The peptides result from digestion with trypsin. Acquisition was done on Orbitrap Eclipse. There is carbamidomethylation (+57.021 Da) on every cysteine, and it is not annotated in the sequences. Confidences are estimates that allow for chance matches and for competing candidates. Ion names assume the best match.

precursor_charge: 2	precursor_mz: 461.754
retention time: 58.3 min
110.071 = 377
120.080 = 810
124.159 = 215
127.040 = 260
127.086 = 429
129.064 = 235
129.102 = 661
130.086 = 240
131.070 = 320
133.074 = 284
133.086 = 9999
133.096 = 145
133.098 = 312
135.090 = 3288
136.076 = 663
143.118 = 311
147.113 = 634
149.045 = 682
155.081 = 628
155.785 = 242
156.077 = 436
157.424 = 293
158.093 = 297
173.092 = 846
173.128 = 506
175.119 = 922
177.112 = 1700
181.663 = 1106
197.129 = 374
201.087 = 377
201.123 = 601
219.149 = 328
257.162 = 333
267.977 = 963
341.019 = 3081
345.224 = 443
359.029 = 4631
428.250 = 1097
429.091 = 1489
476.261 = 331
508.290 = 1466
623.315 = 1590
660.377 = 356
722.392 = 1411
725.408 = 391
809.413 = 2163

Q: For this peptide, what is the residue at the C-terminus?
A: That is arginine (R).

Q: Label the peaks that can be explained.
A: y7 = 809.413 | y5 = 623.315 | y4 = 508.290 | y6 = 722.392 | y1 = 175.119 | imm. Y = 136.076 | b2 = 201.123 | a2 = 173.128 | y3 = 345.224 | y2-NH3 = 257.162 | y1-NH3 = 158.093

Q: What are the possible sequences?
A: LSVDYAVR (99%)

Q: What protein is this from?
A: Probable L,D-transpeptidase 3 (Rv1433, O06825), residues 212 to 219.

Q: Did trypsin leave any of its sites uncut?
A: None.

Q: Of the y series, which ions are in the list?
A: y1, y3, y4, y5, y6 and y7.